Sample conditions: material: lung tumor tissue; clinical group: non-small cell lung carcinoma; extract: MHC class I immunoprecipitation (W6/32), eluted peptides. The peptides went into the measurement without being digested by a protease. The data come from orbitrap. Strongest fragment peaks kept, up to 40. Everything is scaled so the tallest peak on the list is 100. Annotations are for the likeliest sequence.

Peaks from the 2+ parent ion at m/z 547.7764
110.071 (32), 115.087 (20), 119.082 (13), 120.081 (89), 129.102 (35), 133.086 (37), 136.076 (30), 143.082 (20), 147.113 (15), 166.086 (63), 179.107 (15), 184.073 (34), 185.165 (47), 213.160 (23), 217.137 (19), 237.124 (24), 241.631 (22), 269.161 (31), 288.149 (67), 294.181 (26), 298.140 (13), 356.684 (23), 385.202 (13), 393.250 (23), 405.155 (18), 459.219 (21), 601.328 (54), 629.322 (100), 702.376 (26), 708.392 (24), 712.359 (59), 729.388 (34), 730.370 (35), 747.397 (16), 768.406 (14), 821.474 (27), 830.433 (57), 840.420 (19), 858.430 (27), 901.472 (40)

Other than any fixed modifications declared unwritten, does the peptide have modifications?
None to report.

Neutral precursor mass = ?
Multiplying (m/z − 1.00728) by 2 gives a neutral mass of 1093.538 Da.

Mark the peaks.
  166.09 y1 +F
  237.12 y2 +A
  288.15 b2 +RM
  385.20 b3 +P
  241.63 b4^2 +P
  629.32 b5 +F
  730.37 b6 +T
  858.43 b7 +Q
  712.36 b6-H2O
  356.68 b6-H2O^2
  840.42 b7-H2O
  601.33 a5
  702.38 a6
  830.43 a7
  120.08 immonium F

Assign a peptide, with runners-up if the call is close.
1. RMPPFTQAF: secure, 99%